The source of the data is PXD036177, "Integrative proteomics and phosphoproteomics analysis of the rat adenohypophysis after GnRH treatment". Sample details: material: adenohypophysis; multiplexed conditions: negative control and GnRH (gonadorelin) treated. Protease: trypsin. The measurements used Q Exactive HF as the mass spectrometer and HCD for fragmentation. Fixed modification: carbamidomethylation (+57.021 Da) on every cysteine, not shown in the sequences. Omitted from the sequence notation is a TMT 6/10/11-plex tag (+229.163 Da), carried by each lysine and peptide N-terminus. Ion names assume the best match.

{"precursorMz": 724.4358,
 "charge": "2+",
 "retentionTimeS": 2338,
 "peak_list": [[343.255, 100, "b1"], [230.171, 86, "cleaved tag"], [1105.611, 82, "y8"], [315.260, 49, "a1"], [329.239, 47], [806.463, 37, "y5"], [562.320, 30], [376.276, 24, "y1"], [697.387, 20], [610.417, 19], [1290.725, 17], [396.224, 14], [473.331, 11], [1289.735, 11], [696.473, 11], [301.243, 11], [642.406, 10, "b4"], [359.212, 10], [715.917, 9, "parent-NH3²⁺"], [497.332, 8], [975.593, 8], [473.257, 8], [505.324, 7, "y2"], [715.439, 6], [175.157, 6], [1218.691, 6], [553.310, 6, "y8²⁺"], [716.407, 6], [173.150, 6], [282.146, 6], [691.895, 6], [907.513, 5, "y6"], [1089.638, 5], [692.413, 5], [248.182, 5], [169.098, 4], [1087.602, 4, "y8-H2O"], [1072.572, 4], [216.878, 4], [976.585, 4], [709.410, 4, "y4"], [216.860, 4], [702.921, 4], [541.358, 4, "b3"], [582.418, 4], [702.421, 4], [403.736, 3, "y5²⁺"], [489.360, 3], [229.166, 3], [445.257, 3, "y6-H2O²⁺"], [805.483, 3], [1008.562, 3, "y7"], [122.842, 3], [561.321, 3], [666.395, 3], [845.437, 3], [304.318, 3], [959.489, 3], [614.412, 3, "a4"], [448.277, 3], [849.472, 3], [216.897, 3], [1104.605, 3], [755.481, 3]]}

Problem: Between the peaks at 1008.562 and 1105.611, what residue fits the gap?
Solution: Gap 97.049: proline (P), residue mass 97.053.

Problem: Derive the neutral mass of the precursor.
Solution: By the relation M = (m/z − 1.00728) × 2, M is 1446.857 Da.

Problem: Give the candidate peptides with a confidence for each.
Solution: IPTTPGFEK
Confidence in the match: almost certain

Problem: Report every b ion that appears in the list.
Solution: b1, b3 and b4.